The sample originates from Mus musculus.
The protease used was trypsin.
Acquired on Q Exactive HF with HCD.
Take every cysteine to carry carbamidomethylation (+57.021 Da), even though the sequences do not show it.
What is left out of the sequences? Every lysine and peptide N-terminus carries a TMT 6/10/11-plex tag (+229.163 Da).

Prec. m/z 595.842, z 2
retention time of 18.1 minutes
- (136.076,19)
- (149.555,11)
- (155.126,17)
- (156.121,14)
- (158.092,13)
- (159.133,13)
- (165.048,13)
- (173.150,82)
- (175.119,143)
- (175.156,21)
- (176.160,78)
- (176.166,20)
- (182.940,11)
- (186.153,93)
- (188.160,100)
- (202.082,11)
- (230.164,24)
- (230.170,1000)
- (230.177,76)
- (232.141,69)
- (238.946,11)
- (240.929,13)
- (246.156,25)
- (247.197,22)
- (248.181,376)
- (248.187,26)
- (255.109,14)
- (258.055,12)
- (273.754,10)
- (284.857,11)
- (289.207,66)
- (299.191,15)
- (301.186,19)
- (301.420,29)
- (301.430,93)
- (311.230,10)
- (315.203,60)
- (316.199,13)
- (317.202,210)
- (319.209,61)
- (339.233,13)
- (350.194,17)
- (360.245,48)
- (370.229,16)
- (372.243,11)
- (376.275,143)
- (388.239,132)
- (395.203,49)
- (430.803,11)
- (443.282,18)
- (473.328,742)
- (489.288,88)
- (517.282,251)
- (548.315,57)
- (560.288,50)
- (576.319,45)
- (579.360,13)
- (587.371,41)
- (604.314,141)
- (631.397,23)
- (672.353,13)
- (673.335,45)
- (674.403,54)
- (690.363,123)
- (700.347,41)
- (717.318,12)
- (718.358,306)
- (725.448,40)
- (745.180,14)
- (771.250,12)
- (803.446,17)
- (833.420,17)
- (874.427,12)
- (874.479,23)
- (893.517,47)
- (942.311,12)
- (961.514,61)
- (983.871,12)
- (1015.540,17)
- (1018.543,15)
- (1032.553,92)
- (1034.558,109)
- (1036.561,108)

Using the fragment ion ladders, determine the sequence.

The precursor ion at m/z 595.842 carries charge 2+, so its neutral mass is 1189.669 Da.

The y series is read from the C-terminus and starts from water plus a proton (19.018):
y1 376.275: +357.257 = K(+229.16)
y2 473.328: +97.053 = P
y3 587.371: +114.043 = N
y4 674.403: +87.032 = S
y5 803.446: +129.043 = E
y6 874.479: +71.033 = A
Final y -> MH+: 316.20 = S with the terminal +229.16

The b ladder begins at 1.007 (a proton) and is read from the N-terminus:
b1 317.202: +316.195 = S with the terminal +229.16
b2 388.239: +71.037 = A
b3 517.282: +129.043 = E
b4 604.314: +87.032 = S
b5 718.358: +114.044 = N
Last b -> MH+ - H2O (whole peptide): 454.31 = maybe K(+229.16) + P; order not shown

SAESNPK matches; calculated mass 1189.671 Da.

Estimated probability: 0.99
Fragment assignments: 376.275 (y(1)), 473.328 (y(2)), 587.371 (y(3)), 674.403 (y(4)), 803.446 (y(5)), 874.479 (y(6)), 317.202 (b(1)), 388.239 (b(2)), 517.282 (b(3)), 604.314 (b(4)), 718.358 (b(5)), 370.229 (b(2)-H2O), 700.347 (b(5)-H2O), 289.207 (a(1)), 360.245 (a(2)), 489.288 (a(3)), 576.319 (a(4)), 690.363 (a(5)), 230.170 (cleaved tag)